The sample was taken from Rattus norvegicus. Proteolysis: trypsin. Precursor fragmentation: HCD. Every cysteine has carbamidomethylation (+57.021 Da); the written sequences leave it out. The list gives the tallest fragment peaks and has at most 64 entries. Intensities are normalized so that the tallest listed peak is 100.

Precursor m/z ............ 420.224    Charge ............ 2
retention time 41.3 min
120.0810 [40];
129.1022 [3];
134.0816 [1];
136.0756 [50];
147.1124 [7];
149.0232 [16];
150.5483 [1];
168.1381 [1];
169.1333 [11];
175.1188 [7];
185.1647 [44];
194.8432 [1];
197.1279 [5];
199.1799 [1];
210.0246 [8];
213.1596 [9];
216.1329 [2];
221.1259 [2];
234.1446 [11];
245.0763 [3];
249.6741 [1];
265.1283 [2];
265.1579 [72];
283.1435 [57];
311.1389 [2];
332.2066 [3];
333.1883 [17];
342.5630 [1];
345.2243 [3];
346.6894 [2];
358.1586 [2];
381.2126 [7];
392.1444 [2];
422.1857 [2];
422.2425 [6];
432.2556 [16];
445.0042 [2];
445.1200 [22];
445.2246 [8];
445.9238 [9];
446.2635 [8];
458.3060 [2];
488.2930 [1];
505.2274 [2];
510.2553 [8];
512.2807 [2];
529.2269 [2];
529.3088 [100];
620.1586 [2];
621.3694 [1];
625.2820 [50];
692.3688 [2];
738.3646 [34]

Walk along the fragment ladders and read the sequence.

Neutral mass 838.433 Da (precursor m/z 420.224, 2+).

y-ion series, C-terminus onward, starting at 19.018 (water plus a proton):
y1 175.1188: +156.1010 = R
y3 333.1883: +158.0695 = possibly A + S, or G + T (order not shown)
y4 432.2556: +99.0673 = V
y5 529.3088: +97.0532 = P
y6 692.3688: +163.0600 = Y
What is left from the last y ion to MH+: 147.07 = F

The steps fix FYPV[gap 158.0695]R, where a mass stands for residues that they leave open.

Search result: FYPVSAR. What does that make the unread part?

158.0695 = SA (calculated 158.069)
Calculated mass 838.434 Da; observed 838.433 Da.

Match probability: 99%
Labelled peaks: {"Imm-F": 120.0810, "Imm-Y": 136.0756, "int(PV-CO)": 169.1333, "y1": 175.1188, "int(PV)": 197.1279, "y5++": 265.1579, "a2": 283.1435, "b2": 311.1389, "y3": 333.1883, "y6++": 346.6894, "y4": 432.2556, "y5-NH3": 512.2807, "y5": 529.3088, "y6": 692.3688}